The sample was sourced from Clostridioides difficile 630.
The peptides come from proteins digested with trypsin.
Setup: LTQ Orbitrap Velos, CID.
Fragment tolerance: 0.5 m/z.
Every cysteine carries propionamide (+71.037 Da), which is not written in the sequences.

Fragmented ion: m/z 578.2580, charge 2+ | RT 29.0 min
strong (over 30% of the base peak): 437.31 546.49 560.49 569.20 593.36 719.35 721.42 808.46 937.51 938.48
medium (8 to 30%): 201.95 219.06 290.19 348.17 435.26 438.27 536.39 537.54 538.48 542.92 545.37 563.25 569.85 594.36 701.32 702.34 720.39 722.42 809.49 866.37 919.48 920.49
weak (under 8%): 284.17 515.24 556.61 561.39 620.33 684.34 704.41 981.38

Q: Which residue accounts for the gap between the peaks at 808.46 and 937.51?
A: The peaks are 129.05 apart, matching glutamate (E) with residue mass 129.04.

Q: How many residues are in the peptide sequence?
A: Length: 10 residues.

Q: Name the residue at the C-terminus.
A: Arginine (R).

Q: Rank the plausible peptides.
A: {"AM(ox)ESQGVFDR": "99%"}

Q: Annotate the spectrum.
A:
219.06  b2
290.19  y2
348.17  b3
435.26  b4
437.31  y3
438.27  y3+i
536.39  y4
542.92  y9(2+)
563.25  b5
569.20  p-H2O(2+)
593.36  y5
594.36  y5+i
620.33  b6
701.32  b7-H2O
704.41  y6-NH3
719.35  b7
720.39  b7+i
721.42  y6
722.42  y6+i
808.46  y7
809.49  y7+i
866.37  b8
919.48  y8-H2O
937.51  y8
938.48  y8+i
981.38  b9